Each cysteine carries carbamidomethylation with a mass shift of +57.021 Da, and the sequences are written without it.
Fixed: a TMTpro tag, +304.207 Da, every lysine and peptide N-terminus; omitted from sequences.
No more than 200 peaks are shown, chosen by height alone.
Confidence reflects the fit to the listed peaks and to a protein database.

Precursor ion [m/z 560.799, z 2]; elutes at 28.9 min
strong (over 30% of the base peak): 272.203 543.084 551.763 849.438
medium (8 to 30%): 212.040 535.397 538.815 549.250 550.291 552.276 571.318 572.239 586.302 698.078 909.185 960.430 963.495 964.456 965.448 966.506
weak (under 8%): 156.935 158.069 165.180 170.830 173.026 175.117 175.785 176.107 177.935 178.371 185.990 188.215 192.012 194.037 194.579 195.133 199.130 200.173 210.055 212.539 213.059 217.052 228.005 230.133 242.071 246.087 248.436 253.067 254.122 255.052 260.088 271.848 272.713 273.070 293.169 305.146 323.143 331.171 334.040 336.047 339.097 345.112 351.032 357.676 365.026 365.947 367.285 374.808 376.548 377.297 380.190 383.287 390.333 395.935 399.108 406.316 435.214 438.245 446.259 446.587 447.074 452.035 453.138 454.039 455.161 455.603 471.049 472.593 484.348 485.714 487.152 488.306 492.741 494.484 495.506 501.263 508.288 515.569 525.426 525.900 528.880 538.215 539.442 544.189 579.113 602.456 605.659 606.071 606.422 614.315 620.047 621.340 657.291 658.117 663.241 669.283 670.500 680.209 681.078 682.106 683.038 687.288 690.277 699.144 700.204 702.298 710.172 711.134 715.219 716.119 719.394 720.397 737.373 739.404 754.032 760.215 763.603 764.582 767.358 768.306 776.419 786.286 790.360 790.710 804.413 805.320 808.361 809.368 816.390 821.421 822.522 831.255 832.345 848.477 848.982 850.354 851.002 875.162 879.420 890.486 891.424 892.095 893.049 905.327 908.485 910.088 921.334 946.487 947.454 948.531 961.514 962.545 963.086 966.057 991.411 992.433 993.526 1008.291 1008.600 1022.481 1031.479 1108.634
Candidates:
#1 TEAGGEPR (very high, 98%)
Formula: C40[13C]7H78N12[15N]2O17
Share of listed intensity explained: 18%
Cleavages seen: 4 of 7
Protein: Two-component system response regulator (KY5_3797, A0A291QBI1)
Taxon: Streptomyces formicae
Order not shown by the fragments: T1-E2, A3-G5
Peak annotations: 175.117 is y1, 586.302 is y6, 720.397 is b5, 849.438 is b6, 946.487 is b7

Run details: Organism of origin: Streptomyces formicae. Sample conditions: material: whole-cell biomass; medium: SFM agar; time: 5 days growth. Protease used: trypsin. Spectra from Orbitrap Eclipse, fragmentation method CID.